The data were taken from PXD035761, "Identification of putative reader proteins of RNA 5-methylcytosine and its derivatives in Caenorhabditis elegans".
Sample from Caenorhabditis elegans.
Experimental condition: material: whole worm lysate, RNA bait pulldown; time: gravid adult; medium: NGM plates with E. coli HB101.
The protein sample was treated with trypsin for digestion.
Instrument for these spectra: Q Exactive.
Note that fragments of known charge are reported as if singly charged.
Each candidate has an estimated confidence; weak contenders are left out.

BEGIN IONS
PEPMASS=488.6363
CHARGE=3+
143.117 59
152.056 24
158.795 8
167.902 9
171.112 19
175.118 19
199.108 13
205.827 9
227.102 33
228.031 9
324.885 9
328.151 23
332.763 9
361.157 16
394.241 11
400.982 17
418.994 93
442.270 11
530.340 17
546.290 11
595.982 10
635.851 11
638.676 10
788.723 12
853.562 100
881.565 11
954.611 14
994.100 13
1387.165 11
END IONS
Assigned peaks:
175.118: y1 +R
530.340: y4 +VK(+57.02)A
853.562: y7 +PLI
954.611: y8 +T
394.241: y10 3+ +PE
171.112: b2 +GL
143.117: a2
328.151: PET internal
Candidate: GLLPETPLIVK(+57.02)AR
Match probability: 40%
Measured neutral mass: 1462.887 Da